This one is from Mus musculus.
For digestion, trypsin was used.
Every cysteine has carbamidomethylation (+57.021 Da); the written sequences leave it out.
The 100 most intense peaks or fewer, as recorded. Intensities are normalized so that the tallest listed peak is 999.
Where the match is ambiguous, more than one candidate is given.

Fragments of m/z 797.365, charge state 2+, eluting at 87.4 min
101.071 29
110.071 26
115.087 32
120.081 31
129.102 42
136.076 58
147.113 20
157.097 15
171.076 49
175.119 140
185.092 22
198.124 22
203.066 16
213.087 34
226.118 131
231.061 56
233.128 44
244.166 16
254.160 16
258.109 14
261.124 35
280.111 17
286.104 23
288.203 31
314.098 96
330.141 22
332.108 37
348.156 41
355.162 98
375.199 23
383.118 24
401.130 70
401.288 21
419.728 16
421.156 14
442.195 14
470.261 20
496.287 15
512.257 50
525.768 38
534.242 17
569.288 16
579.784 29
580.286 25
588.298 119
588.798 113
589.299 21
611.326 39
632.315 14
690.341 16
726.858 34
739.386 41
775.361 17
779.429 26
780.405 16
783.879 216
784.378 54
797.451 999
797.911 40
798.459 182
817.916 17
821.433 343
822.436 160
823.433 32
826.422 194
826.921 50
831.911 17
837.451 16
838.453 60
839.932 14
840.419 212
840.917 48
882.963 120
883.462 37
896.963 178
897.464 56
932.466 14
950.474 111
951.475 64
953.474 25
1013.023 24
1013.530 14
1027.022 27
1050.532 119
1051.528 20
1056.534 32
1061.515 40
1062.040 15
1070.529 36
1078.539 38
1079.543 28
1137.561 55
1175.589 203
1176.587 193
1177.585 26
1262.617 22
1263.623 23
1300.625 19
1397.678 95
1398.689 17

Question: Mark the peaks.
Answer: {"175.119": "y1 +R", "288.203": "y2 +L", "401.288": "y3 +L", "821.433": "y6 +PCY", "950.474": "y7 +E", "1078.539": "y8 +Q", "1175.589": "y9 +P", "588.298": "y9^2", "1262.617": "y10 +S", "231.061": "b2 +DD", "332.108": "b3 +T", "932.466": "y7-H2O", "1061.515": "y8-NH3", "579.784": "y9-NH3^2", "314.098": "b3-H2O", "401.130": "b4-H2O", "203.066": "a2", "355.162": "PQE internal", "421.156": "PCY internal", "442.195": "SPQE internal", "534.242": "PCYL internal", "101.071": "imm Q", "136.076": "imm Y", "580.286": "y9-NH3^2 iso1", "588.798": "y9^2 iso1", "589.299": "y9^2 iso2", "822.436": "y6 iso1", "951.475": "y7 iso1", "1079.543": "y8 iso1", "1176.587": "y9 iso1", "1177.585": "y9 iso2", "1263.623": "y10 iso1"}

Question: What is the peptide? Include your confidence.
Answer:
#1 DDTSPQEPCYLLR	0.99
Probably mixed in: RPEIPTEQSREENLIPYSPDVQVHAER/4 at m/z 798.15, with b2 254.160, y3 375.199, b4 496.287, y4 512.257, y5 611.326, y6 739.386, b7 823.433, y7 838.453, y8 953.474, y9 1050.532, y10 1137.561, y11 1300.625, y12 1397.678